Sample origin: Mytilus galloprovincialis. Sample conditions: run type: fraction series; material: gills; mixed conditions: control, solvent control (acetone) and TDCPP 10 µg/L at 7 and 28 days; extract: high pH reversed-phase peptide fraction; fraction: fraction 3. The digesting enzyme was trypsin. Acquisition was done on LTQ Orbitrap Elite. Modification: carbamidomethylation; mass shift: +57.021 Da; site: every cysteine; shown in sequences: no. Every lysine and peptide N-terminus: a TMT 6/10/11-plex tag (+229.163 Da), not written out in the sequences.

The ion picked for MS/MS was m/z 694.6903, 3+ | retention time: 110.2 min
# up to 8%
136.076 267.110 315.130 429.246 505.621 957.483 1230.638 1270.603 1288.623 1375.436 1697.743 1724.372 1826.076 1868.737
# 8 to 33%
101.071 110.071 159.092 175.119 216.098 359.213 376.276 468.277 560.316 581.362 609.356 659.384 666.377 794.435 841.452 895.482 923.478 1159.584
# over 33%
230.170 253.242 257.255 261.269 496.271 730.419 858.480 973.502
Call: EHIGQEWDQAVNTAVR (confidence 99%)
Formula: C87[13C]4H141N26[15N]O29 | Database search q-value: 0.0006 | Source protein: Erythrocyte membrane protein band 4.1 (MGAL_10B051816, A0A8B6ENJ2) | Protein positions: 558-573 | Organism: Mytilus galloprovincialis | Order taken from the database: N12-V15
Peak identities: 101.071 (imm(Q)) | 110.071 (imm(H)) | 159.092 (imm(W)) | 175.119 (y1) | 216.098 (int. NT) | 230.170 (whole tag) | 315.130 (int. GQE) | 359.213 (b1) | 429.246 (y4-NH3) | 468.277 (a2) | 496.271 (b2) | 560.316 (y5) | 581.362 (a3) | 609.356 (b3) | 659.384 (y6) | 666.377 (b4) | 730.419 (y7) | 794.435 (b5) | 841.452 (y8-NH3) | 858.480 (y8) | 895.482 (a6) | 923.478 (b6) | 973.502 (y9) | 1159.584 (y10) | 1288.623 (y11)